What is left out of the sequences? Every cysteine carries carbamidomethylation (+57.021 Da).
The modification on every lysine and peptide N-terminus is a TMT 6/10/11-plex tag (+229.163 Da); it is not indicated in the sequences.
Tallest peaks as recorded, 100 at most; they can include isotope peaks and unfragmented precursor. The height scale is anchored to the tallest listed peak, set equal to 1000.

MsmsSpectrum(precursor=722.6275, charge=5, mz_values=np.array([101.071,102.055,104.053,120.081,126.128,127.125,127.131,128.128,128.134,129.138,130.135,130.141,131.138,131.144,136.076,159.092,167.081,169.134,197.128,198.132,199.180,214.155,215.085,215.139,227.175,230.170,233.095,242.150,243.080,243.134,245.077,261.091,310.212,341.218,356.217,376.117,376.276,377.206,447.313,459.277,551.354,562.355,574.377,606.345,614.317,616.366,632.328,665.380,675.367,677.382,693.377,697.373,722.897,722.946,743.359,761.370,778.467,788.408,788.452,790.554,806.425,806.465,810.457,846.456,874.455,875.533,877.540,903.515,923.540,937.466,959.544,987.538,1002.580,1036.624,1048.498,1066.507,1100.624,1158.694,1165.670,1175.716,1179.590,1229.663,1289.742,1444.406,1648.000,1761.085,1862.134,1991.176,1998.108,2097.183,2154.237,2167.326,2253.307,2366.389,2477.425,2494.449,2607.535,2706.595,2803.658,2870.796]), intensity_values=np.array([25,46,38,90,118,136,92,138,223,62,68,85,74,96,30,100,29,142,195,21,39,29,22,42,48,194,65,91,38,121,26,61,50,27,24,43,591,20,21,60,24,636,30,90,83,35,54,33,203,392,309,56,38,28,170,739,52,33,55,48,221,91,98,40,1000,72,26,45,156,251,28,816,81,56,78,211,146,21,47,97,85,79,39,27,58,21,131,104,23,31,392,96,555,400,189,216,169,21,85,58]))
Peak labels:
| m/z | ion |
|---|---|
| 101.071 | Q immonium |
| 102.055 | E immonium |
| 120.081 | F immonium |
| 126.128 | reporter |
| 127.125 | reporter |
| 127.131 | reporter |
| 128.128 | reporter |
| 128.134 | reporter |
| 129.138 | reporter |
| 130.135 | reporter |
| 130.141 | reporter |
| 131.138 | reporter |
| 131.144 | reporter |
| 136.076 | Y immonium |
| 230.170 | intact tag |
| 310.212 | internal-IPV |
| 341.218 | internal-VIQ |
| 376.276 | y1 |
| 459.277 | b3 |
| 551.354 | internal-PVIQI |
| 606.345 | b4 |
| 665.380 | a5 |
| 675.367 | b5-H2O |
| 693.377 | b5 |
| 778.467 | a6 |
| 788.452 | b6-H2O |
| 790.554 | y3 |
| 806.465 | b6 |
| 903.515 | b7 |
| 1002.580 | b8 |
| 1158.694 | y6-NH3 |
| 1175.716 | y6 |
| 1648.000 | y8 |
| 1761.085 | y9 |
| 1862.134 | y10 |
| 1991.176 | y11 |
| 2154.237 | y12 |
| 2253.307 | y13 |
| 2366.389 | y14 |
| 2477.425 | y15-NH3 |
| 2494.449 | y15 |
| 2607.535 | y16 |
| 2706.595 | y17 |
| 2803.658 | y18 |
Rank 1: TGAFSIPVIQIVYETLKDQQEGKK (confidence 99%)
Formula: C154[13C]16H278N34[15N]4O46
Calculated monoisotopic mass: 3608.1001 Da
Measured neutral mass: 3608.101 Da

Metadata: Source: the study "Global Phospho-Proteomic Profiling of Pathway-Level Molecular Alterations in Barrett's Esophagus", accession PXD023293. The specimen is from Homo sapiens. The sample: material: esophageal biopsy; multiplexed: Barrett's esophagus, paired adjacent normal and non-Barrett's control biopsies. Peptides were produced with trypsin as the protease. The mass spectrometer used for acquisition was Q Exactive HF-X. Charge deconvolution was applied to those fragments whose charge was readable.